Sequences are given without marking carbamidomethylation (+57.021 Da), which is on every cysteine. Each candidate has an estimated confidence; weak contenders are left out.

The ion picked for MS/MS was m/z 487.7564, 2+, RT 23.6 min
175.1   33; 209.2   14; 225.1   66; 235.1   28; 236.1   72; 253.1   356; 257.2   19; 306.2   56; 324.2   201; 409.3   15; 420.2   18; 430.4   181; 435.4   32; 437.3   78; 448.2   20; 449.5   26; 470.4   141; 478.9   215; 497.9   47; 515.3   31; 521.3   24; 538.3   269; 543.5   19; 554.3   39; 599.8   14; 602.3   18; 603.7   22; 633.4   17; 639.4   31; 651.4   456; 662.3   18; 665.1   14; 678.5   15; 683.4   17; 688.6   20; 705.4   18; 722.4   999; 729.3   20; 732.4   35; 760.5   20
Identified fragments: {"175.1": "y1 +R", "651.4": "y5", "722.4": "y6 +A", "430.4": "y7++ +H", "253.1": "b2 +DH", "324.2": "b3 +A", "521.3": "y4-NH3", "235.1": "b2-H2O", "236.1": "b2-NH3", "306.2": "b3-H2O", "225.1": "a2", "538.3": "y4 or b5", "478.9": "p-H2O++"}
Plausible peptides:
1) DHAITYVR, 0.99
Mods: none
Chemical formula: C43H67N13O13
Calculated monoisotopic mass: 973.4981 Da
Precursor mass error: +0.1 ppm
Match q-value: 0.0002
Precursor neutral mass: 973.498 Da
Residues the ladder does not order: I4-V7

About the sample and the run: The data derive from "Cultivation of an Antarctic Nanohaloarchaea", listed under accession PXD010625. The sample: run type: fraction series; organism: Candidatus Nanohaloarchaeum antarcticus with Halorubrum lacusprofundi (enrichment co-culture); material: cells (whole cell protein extract); extract: SDS-PAGE gel slice, in-gel trypsin digest; fraction: gel slice below 52 kDa. Proteins were cut into peptides with trypsin. These spectra were measured on Orbitrap Fusion Lumos. Fragment m/z values are accurate only to about 0.5.